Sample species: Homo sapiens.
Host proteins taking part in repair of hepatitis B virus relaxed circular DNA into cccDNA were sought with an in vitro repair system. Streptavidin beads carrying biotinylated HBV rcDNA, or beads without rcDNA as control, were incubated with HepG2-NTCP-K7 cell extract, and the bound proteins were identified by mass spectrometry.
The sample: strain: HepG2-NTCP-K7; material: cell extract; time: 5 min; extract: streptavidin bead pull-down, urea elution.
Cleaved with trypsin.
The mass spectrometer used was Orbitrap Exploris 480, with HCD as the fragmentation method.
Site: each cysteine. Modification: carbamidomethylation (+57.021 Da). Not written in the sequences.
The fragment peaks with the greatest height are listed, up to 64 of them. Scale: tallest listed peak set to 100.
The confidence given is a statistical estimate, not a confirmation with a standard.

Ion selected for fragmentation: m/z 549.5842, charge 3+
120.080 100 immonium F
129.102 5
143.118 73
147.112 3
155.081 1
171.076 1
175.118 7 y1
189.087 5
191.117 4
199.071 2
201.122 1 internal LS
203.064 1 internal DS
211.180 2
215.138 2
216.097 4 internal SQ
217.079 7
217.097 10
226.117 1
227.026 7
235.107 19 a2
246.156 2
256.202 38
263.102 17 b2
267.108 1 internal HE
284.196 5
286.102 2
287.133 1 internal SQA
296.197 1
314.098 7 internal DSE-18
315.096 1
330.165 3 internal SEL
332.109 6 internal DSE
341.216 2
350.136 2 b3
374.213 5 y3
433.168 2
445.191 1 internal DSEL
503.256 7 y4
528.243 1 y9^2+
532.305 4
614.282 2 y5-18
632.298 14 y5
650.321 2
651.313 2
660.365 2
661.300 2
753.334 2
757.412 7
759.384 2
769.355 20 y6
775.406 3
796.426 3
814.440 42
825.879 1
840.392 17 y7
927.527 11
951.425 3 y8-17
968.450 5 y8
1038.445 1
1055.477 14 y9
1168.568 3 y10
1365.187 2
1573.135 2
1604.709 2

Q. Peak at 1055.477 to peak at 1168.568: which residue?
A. The gap amounts to 113.091; the matching residue is leucine or isoleucine (L/I) at residue mass 113.084.

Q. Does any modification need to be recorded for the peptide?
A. No, nothing to report.

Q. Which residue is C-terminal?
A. Arginine [R].

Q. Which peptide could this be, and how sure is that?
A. {"FDSELSQAHEEAQR": "99%"}